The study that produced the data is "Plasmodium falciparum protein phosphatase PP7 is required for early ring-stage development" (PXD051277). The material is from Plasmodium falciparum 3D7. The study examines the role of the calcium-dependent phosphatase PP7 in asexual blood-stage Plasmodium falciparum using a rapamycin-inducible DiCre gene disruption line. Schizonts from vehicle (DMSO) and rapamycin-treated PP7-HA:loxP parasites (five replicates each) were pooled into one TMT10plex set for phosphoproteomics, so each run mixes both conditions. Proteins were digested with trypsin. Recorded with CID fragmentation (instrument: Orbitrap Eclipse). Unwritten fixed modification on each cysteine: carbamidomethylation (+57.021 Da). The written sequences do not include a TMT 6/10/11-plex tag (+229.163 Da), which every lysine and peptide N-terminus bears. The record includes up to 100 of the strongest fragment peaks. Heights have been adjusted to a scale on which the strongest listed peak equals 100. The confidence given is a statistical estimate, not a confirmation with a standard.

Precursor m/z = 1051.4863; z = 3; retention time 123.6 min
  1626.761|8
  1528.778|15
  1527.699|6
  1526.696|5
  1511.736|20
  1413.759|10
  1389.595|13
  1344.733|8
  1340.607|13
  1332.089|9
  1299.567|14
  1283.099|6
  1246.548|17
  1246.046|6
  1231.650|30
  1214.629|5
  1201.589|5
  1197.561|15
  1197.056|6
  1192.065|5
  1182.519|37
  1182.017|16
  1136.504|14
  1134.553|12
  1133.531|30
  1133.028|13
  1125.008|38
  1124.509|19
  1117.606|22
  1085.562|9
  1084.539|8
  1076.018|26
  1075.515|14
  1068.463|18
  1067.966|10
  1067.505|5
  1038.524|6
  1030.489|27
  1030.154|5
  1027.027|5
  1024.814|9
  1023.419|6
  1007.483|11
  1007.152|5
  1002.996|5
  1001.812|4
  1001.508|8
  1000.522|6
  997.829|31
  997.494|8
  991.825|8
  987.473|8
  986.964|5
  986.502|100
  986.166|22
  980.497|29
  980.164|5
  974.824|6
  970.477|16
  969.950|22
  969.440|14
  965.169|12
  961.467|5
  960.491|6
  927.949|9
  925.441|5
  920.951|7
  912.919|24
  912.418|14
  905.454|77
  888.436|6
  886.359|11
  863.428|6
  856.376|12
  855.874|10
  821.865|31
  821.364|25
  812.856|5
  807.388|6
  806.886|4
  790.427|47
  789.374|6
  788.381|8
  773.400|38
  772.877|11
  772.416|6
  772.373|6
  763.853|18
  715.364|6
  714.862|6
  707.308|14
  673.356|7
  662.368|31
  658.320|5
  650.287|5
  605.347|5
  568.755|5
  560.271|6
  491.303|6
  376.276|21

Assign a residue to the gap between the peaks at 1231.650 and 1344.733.
The spacing of 113.083 matches leucine or isoleucine (L/I), whose residue mass is 113.084.

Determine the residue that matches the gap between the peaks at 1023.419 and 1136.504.
Gap of 113.085 observed, consistent with residue mass 113.084 for leucine or isoleucine (L/I).

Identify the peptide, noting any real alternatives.
M(ox)NS(ph)IDHIYNIDS(ph)LNVIDQGNDK
Estimated confidence: 99%
Other possibilities: none in contention

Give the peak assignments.
y6 at 905.454, y5 at 790.427, b16^2+ isotope at 1125.008, y5-17 at 773.400, b17^2+ isotope at 1182.519, y4 at 662.368, b11^2+ isotope at 821.865, y9 at 1231.650, b17-98^2+ isotope at 1133.531, b16-98^2+ isotope at 1076.018, b11^2+ at 821.364, b13-98^2+ isotope at 912.919, b14-98^2+ isotope at 969.950, y8 at 1117.606, y1 at 376.276, y11 at 1511.736, b16^2+ at 1124.509, b10^2+ at 763.853, b15^2+ isotope at 1068.463, b18^2+ isotope at 1246.548, b17^2+ at 1182.017, b18-98^2+ isotope at 1197.561, y12-98 at 1528.778, b13-98^2+ at 912.418, b14-98^2+ at 969.440, b16-98^2+ at 1075.515, b7 at 1136.504, b9^2+ at 707.308, b8 at 1299.567, b17-98^2+ at 1133.028, b12-98^2+ isotope at 856.376, b5 at 886.359, b11-98^2+ isotope at 772.877, b15^2+ at 1067.966, b12-98^2+ at 855.874, y11-98 at 1413.759, b5-98 at 788.381, y12 at 1626.761, y10 at 1344.733, y7-17 at 1001.508, b4-98 at 673.356, b10 isotope at 1527.699, b10-98^2+ isotope at 715.364, b10-98^2+ at 714.862, y5-18 at 772.416, b6 at 1023.419, b11-98^2+ at 772.373, y2 at 491.303, b7-98 at 1038.524, b18^2+ at 1246.046, y6-17 at 888.436, y7-18 at 1000.522, b18-98^2+ at 1197.056, b3-98 at 560.271, y3 at 605.347, b6-98 at 925.441, parent-64^3+ at 1030.154, b8^2+ at 650.287, b9-98^2+ at 658.320, b10 at 1526.696, b8-98 at 1201.589, b11-17^2+ at 812.856, b7^2+ at 568.755, y9-17 at 1214.629

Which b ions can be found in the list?
b5, b6, b7, b8, b9, b10, b11, b15, b16, b17 and b18.

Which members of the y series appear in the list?
y1, y2, y3, y4, y5, y6, y8, y9, y10, y11 and y12.

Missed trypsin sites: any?
No site was missed.

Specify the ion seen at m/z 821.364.
Identity of m/z 821.364: b11^2+ - the first 11 residues (MNSIDHIYNID), charge 2+.